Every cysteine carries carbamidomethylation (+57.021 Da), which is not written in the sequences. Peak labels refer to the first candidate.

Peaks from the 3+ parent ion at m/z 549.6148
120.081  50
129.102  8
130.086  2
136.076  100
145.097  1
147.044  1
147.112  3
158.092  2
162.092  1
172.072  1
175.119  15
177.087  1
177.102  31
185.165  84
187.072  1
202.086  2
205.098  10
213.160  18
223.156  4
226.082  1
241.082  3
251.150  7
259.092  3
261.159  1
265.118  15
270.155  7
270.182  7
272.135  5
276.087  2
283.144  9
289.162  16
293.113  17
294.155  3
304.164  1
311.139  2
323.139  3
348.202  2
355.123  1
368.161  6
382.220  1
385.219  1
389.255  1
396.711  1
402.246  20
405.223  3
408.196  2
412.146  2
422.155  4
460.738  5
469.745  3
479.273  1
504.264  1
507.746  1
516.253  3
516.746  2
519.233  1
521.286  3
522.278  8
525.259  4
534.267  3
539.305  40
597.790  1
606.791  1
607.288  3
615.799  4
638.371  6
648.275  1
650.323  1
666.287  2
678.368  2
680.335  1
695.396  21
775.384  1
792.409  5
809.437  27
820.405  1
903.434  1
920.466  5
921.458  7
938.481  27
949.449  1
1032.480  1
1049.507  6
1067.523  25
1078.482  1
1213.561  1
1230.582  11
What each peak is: 136.076 = immonium Y, 185.165 = a_2, 120.081 = immonium F, 539.305 = y_4, 177.102 = int GF-CO, 938.481 = y_8, 809.437 = y_7, 1067.523 = y_9, 695.396 = y_6, 402.246 = y_3, 213.160 = b_2, 293.113 = int YE, 289.162 = y_2, 265.118 = int YE-CO, 175.119 = y_1, 1230.582 = y_10, 205.098 = int GF, 283.144 = int FY-CO, 522.278 = y_4-NH3, 270.155 = y_4^2+, 251.150 = int HL, 270.182 = b_3, 921.458 = y_8-NH3, 368.161 = int GFY, 1049.507 = y_9-H2O, 638.371 = y_5, 460.738 = y_8-H2O^2+, 920.466 = y_8-H2O, 272.135 = y_2-NH3, 792.409 = y_7-NH3, 223.156 = int HL-CO, 525.259 = y_9-H2O^2+, 422.155 = int YEE, 615.799 = y_10^2+, 241.082 = int EE-H2O, 294.155 = int GVH, 534.267 = y_9^2+, 405.223 = y_7^2+, 259.092 = int EE, 469.745 = y_8^2+, 607.288 = y_10-NH3^2+, 158.092 = y_1-NH3, 348.202 = y_6^2+, 678.368 = y_6-NH3, 408.196 = int NGVH, 311.139 = int FY, 385.219 = y_3-NH3, 606.791 = y_10-H2O^2+, 304.164 = int VGF, 396.711 = y_7-NH3^2+, 172.072 = int NG, 1213.561 = y_10-NH3
Best hit: LVGFYEENGVHLNR [very strong]
Mods: none; Theoretical neutral mass: 1645.8213 Da; Explained intensity: 92%; Bond coverage: 12 of 13; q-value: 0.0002; Organism: Treponema denticola; Residues the ladder does not order: L1-V2

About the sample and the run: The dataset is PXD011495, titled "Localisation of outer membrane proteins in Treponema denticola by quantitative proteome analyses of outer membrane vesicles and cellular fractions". Derived from Treponema denticola ATCC 35405. Conditions of this sample: strain: ATCC 35405. Digestion was done with trypsin. The measurements were made on Q Exactive.